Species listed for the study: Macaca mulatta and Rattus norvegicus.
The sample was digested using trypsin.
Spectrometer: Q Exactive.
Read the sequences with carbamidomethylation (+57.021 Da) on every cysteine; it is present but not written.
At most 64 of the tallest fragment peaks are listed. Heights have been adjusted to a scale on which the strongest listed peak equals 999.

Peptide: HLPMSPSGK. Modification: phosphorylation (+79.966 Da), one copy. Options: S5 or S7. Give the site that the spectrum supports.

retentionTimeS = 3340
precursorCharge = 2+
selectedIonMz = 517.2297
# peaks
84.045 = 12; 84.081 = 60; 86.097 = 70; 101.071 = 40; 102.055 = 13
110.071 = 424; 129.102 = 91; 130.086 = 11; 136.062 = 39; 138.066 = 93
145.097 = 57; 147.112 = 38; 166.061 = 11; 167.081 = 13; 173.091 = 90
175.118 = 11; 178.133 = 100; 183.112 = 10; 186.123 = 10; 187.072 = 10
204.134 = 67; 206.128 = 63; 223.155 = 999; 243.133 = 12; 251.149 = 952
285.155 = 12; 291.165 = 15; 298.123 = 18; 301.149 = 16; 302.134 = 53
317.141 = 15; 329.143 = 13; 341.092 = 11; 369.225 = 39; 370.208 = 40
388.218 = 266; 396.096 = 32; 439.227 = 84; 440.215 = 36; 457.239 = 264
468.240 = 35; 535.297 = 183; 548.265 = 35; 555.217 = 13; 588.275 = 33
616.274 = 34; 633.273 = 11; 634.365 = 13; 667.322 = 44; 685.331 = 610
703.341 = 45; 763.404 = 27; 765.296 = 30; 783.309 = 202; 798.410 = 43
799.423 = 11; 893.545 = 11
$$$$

Localized to S5: HLPMS[Phospho]PSGK. The observation of y3 at 291.165 and y4 at 388.218 is consistent with S5 and inconsistent with S7.

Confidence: very strong
Peak identities:
147.112 → y1
204.134 → y2
291.165 → y3
388.218 → y4
555.217 → y5
783.309 → y7
251.149 → b2
129.102 → y1-H2O
130.086 → y1-NH3
186.123 → y2-H2O
370.208 → y4-H2O
457.239 → y5-H3PO4
588.275 → y6-H3PO4
685.331 → y7-H3PO4
765.296 → y7-H2O
798.410 → y8-H3PO4
548.265 → b5-H3PO4
223.155 → a2
468.240 → precursor-H3PO4 2+
396.096 → internal-PMS[Phospho]
84.081 → imm. K-NH3
86.097 → imm. L/I
110.071 → imm. H